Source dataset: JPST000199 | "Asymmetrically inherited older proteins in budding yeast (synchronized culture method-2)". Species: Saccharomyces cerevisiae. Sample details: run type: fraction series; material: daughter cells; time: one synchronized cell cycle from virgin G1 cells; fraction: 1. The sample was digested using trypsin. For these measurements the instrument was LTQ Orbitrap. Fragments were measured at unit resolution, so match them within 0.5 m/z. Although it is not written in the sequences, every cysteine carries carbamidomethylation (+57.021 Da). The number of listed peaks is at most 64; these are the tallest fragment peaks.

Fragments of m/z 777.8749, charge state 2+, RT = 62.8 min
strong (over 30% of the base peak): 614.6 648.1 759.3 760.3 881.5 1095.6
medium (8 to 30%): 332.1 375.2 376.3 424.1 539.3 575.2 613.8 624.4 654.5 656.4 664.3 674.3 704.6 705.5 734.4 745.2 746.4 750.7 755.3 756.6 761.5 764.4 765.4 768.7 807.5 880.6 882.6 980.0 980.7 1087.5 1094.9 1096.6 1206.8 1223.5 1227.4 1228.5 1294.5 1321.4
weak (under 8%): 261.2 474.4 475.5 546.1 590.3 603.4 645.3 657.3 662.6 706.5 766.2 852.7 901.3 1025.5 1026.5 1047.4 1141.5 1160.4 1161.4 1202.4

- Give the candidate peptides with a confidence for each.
  MEAQDVVQDDALSK[+6.0201]
Assignment confidence: high
Could also be: none

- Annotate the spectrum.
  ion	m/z
y5	539.3
y8 +VQD	881.5
y10 +DV	1095.6
y11 +Q	1223.5
y12^2+ +A	648.1
b2 +ME	261.2
b3 +A	332.1
b5 +QD	575.2
b6 +V	674.3
b8 +VQ	901.3
b11 +DDA	1202.4
y7-H2O	764.4
y7-NH3	765.4
y11-H2O^2+	603.4
b6-H2O	656.4
b7-H2O	755.3
y8 13C	882.6
y10 13C	1096.6